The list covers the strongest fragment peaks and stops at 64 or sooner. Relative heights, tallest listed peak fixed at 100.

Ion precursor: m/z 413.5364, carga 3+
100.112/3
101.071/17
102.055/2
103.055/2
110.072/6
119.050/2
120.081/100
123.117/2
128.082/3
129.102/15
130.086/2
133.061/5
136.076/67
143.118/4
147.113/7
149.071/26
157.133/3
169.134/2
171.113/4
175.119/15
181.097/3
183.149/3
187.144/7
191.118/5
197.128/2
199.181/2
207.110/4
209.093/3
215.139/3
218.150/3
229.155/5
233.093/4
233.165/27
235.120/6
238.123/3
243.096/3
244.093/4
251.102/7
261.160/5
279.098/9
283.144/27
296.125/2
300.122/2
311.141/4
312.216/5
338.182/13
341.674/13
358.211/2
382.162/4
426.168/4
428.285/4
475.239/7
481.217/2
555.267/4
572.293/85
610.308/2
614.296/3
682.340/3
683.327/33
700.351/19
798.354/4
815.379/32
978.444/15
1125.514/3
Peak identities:
175.119,y1 +R
338.182,y2 +Y
475.239,y3 +H
238.123,y3^2+
572.293,y4 +P
700.351,y5 +Q
815.379,y6 +D
978.444,y7 +Y
1125.514,y8 +F
261.160,b2 +LF
555.267,y4-17
683.327,y5-17
798.354,y6-17
233.165,a2
235.120,internal PH
244.093,internal DQ
251.102,internal YD-28
279.098,internal YD
283.144,internal FY-28
311.141,internal FY
426.168,internal FYD
101.071,imm Q
110.072,imm H
120.081,imm F
136.076,imm Y
First choice: LFYDQPHYR
Est. probability: 0.99
Monoisotopic mass: 1237.5880 Da | Error: -0.5 ppm | Observed mass: 1237.587 Da | Residues the ladder does not order: none

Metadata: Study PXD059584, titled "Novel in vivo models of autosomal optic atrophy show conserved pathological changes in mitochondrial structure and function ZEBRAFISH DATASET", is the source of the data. This one is from Danio rerio. Sample conditions: material: larval heads. Proteins were subjected to digestion with trypsin. Acquisition was done on Q Exactive. Note that fragments of known charge are reported as if singly charged.